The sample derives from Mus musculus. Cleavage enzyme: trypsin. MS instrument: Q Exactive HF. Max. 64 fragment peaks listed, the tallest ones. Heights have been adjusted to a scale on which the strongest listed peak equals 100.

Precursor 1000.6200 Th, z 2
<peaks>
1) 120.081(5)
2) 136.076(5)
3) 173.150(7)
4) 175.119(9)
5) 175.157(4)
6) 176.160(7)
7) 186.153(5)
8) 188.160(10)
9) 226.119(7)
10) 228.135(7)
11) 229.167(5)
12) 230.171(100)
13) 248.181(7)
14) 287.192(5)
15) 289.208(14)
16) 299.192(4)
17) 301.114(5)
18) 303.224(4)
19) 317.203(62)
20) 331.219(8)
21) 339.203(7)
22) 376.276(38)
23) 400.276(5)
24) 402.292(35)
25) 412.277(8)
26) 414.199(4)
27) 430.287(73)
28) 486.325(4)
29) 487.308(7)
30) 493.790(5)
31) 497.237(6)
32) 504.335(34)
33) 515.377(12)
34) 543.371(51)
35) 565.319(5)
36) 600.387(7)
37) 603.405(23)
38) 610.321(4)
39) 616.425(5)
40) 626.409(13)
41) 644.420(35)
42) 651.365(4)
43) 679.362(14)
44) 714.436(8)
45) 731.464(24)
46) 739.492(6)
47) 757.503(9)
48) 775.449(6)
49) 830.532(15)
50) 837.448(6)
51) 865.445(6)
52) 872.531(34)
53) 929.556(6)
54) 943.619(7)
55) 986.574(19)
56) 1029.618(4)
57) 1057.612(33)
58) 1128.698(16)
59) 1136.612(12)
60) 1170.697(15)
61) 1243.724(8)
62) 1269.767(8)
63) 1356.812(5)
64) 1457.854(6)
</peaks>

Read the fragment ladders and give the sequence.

With m/z 1000.6200 and charge 2+, the precursor has a neutral mass of 1999.225 Da.

y ions in order from the C-terminus, measured from water plus a proton (19.018):
y1 376.276: +357.258 = K(+229.16)
y2 504.335: +128.059 = Q
y3 603.405: +99.070 = V
y4 731.464: +128.059 = Q
y5 830.532: +99.068 = V
y6 943.619: +113.087 = L/I
y? 1128.698: +185.079 = a gap that fits A + N, or G + Q (order open)
y? 1243.724: +115.026 = D
y? 1356.812: +113.088 = L/I
y? 1457.854: +101.042 = T
From the last y ion up to MH+: 542.38 = an unread stretch

b ions, from the N-terminus, starting at a proton (1.007):
b1 317.203: +316.196 = S with the terminal +229.16
b2 430.287: +113.084 = L/I
b3 543.371: +113.084 = L/I
b4 644.420: +101.049 = T
b5 757.503: +113.083 = L/I
b6 872.531: +115.028 = D
b7 929.556: +57.025 = G
b8 986.574: +57.018 = G
b9 1057.612: +71.038 = A
b10 1170.697: +113.085 = L/I
b11 1269.767: +99.070 = V

Peptide match [TMT6plex]-SIITLDGGALVQVQK[TMT6plex]; calc. mass 1999.208 Da. The steps do not tell L from I, so the letters chosen there are not shown by the ladders.

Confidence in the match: high, 99%
Annotated peaks:
ion	m/z
cleaved tag	230.171
b2	430.287
b1	317.203
b3	543.371
y1	376.276
b4	644.420
a2	402.292
b6	872.531
y2	504.335
b9	1057.612
y4	731.464
y3	603.405
b8	986.574
y9	1128.698
y5	830.532
b10	1170.697
a1	289.208
b4-H2O	626.409
a3	515.377
b5	757.503
y4-NH3	714.436
y10	1243.724
b11	1269.767
b2-H2O	412.277
y6	943.619
y2-NH3	487.308
internal-VQ	228.135
b5-H2O	739.492
y12	1457.854
b7	929.556
y11	1356.812
internal-DGGA	301.114
a4	616.425
y2-H2O	486.325
a9	1029.618